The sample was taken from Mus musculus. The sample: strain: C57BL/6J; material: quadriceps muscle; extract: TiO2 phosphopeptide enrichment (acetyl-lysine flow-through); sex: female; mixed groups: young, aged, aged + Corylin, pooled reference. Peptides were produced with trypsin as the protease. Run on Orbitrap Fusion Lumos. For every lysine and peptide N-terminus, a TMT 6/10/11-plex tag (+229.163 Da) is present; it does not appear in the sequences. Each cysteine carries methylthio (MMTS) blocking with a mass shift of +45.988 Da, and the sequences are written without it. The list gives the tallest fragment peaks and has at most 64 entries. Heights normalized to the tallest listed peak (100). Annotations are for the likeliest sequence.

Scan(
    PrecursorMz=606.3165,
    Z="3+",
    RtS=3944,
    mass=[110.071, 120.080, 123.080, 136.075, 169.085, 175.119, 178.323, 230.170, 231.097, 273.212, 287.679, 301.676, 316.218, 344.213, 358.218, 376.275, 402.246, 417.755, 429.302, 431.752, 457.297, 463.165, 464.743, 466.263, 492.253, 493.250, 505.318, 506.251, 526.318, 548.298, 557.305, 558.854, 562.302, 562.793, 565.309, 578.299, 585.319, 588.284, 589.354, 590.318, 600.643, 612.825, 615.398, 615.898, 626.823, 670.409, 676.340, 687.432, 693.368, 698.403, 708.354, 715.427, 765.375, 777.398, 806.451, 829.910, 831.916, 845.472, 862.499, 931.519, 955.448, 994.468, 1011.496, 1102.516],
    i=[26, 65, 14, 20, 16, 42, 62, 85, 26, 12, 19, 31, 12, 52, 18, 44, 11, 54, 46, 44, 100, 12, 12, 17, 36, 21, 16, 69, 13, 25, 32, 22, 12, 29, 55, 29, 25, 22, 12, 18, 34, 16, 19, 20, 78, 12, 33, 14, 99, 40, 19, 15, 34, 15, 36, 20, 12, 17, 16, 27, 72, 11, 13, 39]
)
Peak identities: 175.12 (y1+ +R) | 402.25 (y3+ +NI) | 565.31 (y4+ +Y) | 693.37 (y5+ +Q) | 806.45 (y6+ +I) | 955.45 (y7+ +C) | 1102.52 (y8+ +F) | 301.68 (b3++ +RES) | 715.43 (b4+ +I) | 358.22 (b4++) | 862.50 (b5+ +F) | 431.75 (b5++) | 1011.50 (b6+ +C) | 506.25 (b6++) | 562.79 (b7++ +I) | 626.82 (b8++ +Q) | 708.35 (b9++ +Y) | 765.38 (b10++ +N) | 676.34 (y5-NH3+) | 585.32 (b3-NH3+) | 698.40 (b4-NH3+) | 845.47 (b5-NH3+) | 994.47 (b6-NH3+) | 687.43 (a4+) | 600.64 (precursor-NH3+++) | 120.08 (imm. F) | 136.08 (imm. Y) | 230.17 (cleaved tag)
Possible identities:
1) RESIFCIQYNIR	99%
Elemental formula: C77[13C]4H130N21[15N]O21S2; Theoretical neutral mass: 1815.9327 Da; Precursor mass error: -2.8 ppm; Measured neutral mass: 1815.928 Da